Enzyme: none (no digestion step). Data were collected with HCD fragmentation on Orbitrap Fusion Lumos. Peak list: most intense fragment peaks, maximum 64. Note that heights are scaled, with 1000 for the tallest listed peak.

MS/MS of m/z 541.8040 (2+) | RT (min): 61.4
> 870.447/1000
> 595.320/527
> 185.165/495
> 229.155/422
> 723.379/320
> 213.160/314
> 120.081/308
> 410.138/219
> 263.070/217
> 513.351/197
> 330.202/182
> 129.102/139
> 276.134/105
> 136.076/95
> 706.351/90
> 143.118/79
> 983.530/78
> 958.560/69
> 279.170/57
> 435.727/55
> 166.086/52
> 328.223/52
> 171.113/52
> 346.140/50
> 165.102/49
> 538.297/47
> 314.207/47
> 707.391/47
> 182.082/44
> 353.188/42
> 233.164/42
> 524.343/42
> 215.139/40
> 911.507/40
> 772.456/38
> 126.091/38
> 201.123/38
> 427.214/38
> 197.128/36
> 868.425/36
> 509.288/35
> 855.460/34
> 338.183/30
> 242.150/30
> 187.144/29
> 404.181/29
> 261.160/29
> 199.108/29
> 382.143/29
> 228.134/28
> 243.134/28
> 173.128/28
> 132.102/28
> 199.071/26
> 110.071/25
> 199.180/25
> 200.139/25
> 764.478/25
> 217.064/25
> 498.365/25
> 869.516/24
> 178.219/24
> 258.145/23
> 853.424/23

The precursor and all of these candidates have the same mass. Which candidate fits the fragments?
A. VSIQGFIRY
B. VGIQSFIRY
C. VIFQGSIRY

The answer is VIFQGSIRY, option C. Match counts for b and y ions: 3 for A, 3 for B and 9 for C.

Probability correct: 99%
Matched peaks: 870.447 is y_7; 595.320 is y_5; 185.165 is a_2; 723.379 is y_6; 213.160 is b_2; 120.081 is imm. F; 276.134 is int FQ; 136.076 is imm. Y; 706.351 is y_6-17; 983.530 is y_8; 435.727 is y_7^2+; 538.297 is y_4; 182.082 is y_1; 353.188 is y_6-18^2+; 233.164 is int IF-28; 201.123 is int SI; 427.214 is y_7-17^2+; 338.183 is y_2; 261.160 is int IF; 173.128 is int SI-28; 258.145 is int GSI; 853.424 is y_7-17